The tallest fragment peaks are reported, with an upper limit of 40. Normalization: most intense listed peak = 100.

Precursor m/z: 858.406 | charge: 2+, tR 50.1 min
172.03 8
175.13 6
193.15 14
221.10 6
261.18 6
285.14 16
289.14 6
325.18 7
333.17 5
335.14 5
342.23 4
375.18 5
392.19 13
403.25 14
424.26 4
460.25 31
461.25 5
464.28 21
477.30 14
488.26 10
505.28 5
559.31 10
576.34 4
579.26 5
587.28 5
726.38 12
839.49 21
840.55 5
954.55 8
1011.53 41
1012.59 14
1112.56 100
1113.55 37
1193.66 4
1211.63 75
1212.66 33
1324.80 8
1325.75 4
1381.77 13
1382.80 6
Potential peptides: {"GYNGLVTGDIFDMSAR": "99%"}
Formula: C74H114N20O25S
Explained intensity: 82%
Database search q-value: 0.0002
Observed mass: 1714.797 Da
Explained peaks: {"175.13": "y1+", "333.17": "y3+", "464.28": "y4+", "579.26": "y5+", "726.38": "y6+", "839.49": "y7+", "954.55": "y8+", "1011.53": "y9+", "1112.56": "y10+", "1211.63": "y11+", "1324.80": "y12+", "1381.77": "y13+", "221.10": "b2+", "335.14": "b3+", "392.19": "b4+", "505.28": "b5+", "1193.66": "y11-H2O+", "375.18": "b4-NH3+", "488.26": "b5-NH3+", "587.28": "b6-NH3+", "193.15": "a2+", "477.30": "a5+", "576.34": "a6+", "840.55": "y7+ isotope", "1012.59": "y9+ isotope", "1113.55": "y10+ isotope", "1212.66": "y11+ isotope", "1325.75": "y12+ isotope", "1382.80": "y13+ isotope"}

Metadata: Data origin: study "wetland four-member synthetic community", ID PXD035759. enzyme=trypsin. Instrument and fragmentation method: LTQ Orbitrap Elite, HCD. Fragment masses are of low resolution, good to about 0.5 m/z.